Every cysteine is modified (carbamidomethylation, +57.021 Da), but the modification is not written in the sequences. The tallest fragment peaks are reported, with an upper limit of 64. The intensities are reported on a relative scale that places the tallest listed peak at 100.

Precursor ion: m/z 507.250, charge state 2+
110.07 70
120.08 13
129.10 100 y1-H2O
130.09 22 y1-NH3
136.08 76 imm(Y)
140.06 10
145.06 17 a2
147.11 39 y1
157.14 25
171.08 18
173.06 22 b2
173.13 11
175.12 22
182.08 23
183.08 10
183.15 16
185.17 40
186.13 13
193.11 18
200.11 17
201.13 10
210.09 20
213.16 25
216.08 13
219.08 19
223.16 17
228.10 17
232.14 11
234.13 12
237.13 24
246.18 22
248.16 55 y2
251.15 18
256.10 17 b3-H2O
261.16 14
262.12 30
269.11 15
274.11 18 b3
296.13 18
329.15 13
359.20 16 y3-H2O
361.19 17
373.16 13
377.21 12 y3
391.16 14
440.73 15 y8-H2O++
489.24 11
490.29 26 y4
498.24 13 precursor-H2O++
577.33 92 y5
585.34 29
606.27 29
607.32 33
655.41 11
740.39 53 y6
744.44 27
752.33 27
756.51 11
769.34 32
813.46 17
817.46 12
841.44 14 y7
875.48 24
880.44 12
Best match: DGTYSLETK, probability 99%
Elemental formula: C43H68N10O18
Monoisotopic mass: 1012.4713 Da
Backbone bonds with an ion: 7 of 8
Neutral mass: 1012.485 Da

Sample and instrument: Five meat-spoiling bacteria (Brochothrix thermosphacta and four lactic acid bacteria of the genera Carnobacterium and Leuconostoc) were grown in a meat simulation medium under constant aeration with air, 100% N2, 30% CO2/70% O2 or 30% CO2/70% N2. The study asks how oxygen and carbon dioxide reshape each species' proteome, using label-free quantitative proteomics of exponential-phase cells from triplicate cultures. Recorded for this sample: material: bacterial cells; medium: meat simulation medium; time: exponential growth phase. The protease here was trypsin. Spectra were acquired by HCD fragmentation; the instrument was Q Exactive HF-X.